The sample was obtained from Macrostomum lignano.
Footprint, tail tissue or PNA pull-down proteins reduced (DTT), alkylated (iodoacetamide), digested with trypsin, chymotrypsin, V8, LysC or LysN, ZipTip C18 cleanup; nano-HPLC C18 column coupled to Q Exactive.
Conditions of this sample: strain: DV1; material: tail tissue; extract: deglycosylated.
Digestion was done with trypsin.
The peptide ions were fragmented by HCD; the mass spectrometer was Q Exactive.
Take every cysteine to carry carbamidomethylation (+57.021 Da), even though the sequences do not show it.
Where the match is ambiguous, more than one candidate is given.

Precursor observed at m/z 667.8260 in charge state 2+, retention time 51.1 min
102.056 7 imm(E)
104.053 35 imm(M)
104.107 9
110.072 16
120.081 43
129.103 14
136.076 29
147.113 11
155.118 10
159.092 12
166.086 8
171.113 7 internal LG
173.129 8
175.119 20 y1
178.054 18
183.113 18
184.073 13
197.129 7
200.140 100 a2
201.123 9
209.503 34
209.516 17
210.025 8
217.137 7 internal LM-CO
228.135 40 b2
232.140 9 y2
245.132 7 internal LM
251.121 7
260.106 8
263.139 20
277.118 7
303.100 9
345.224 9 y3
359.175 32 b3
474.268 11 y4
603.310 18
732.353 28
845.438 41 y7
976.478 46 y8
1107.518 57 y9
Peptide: NLMMLEEELGR
Certainty: 99%
Calculated mass: 1333.6370 Da
Error: +0.3 ppm
Explained intensity: 53%
Bonds covered: 7 of 10
Order not fixed by the main ion series: N1-L2, L5-E7